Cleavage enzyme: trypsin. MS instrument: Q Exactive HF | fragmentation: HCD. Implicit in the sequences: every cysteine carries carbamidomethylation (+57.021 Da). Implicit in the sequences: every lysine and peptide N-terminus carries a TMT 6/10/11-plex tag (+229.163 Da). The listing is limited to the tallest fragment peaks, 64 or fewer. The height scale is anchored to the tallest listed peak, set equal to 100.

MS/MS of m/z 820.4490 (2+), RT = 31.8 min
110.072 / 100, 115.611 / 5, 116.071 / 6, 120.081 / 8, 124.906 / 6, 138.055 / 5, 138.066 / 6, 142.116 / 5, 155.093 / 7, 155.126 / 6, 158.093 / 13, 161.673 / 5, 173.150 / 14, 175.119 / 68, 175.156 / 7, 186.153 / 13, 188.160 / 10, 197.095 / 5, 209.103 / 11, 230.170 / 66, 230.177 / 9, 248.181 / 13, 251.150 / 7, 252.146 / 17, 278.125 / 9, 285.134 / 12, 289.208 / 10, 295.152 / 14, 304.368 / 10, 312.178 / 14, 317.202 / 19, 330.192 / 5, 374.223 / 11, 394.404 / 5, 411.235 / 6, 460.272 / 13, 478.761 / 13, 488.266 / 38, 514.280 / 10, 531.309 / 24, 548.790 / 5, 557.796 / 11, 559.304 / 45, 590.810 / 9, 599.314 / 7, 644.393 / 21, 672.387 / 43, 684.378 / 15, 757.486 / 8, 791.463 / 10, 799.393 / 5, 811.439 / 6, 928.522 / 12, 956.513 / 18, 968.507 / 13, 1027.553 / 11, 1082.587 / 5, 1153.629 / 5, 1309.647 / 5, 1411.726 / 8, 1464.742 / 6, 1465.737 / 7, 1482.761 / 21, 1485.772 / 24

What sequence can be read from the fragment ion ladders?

For precursor m/z 820.4490 and charge 2+: neutral mass 1638.883 Da.

The y series is read from the C-terminus and starts from water plus a proton (19.018):
y1 175.119: +156.101 = R
y2 312.178: +137.059 = H
y ion 684.378: +372.200 = an unread stretch
y ion 968.507: +284.129 = a gap consistent with F + H
Whole peptide (MH+) minus the last y ion: 671.38 = an unread stretch

b series | from N-terminus | start H+ (1.007):
b1 317.202: +316.195 = S with the terminal +229.16
b2 374.223: +57.021 = G
b3 488.266: +114.043 = N
b4 559.304: +71.038 = A
b5 672.387: +113.083 = L/I
b7 956.513: +284.126 = a gap consistent with F + H
b8 1027.553: +71.040 = A

The complement of y 312.178 lies 301.17 from b 1027.553: an unread stretch

Together the steps give SGNAL<gap 284.126>A<gap 301.17>HR, with each open stretch written as its mass. Read L as L or I.

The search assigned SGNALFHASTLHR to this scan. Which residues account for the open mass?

- FH: calculated 284.127, observed 284.126
- STL: calculated 301.164, observed 301.17
Its calculated mass is 1638.879 Da, and the precursor gives 1638.883.

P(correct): 99%
Matched peaks: y1 (175.12), y2 (312.18), y6 (684.38), y8 (968.51), b1 (317.20), b2 (374.22), b3 (488.27), b4 (559.30), b5 (672.39), b7 (956.51), b7++ (478.76), b8 (1027.55), b8++ (514.28), b9++ (557.80), y1-NH3 (158.09), y2-NH3 (295.15), b9-H2O++ (548.79), b10-H2O++ (599.31), a1 (289.21), a3 (460.27), a4 (531.31), a5 (644.39), a7 (928.52), prec-H2O++ (811.44), int. HA (209.10), int. LH (251.15), int. FH (285.13), Imm-H (110.07), Imm-F (120.08), whole tag (230.17)